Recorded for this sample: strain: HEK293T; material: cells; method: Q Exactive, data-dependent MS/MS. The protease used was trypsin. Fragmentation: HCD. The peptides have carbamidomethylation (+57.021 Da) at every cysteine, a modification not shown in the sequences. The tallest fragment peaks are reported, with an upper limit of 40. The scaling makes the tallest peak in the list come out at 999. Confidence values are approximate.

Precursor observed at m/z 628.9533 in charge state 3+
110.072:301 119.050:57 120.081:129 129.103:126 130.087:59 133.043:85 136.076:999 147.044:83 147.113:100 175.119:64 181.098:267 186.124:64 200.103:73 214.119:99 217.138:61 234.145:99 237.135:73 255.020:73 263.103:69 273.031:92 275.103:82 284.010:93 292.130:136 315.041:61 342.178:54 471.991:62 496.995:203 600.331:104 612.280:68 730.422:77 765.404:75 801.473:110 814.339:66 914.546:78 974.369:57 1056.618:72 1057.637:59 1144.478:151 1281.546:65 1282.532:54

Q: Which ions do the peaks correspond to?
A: y1 147.113; y2 234.145; y5 612.280; y7 814.339; y8 974.369; y10 1144.478; y11 1281.546; b2 292.130; y1-H2O 129.103; y1-NH3 130.087; b2-NH3 275.103; internal NV-CO 186.124; internal NV 214.119; internal VH 237.135; internal QNV 342.178; immonium H 110.072; immonium F 120.081; immonium C(cam) 133.043; immonium Y 136.076

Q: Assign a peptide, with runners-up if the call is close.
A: YQNVVHGLCSDACFSK
Confidence: 99%

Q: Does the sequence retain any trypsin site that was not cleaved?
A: None were missed.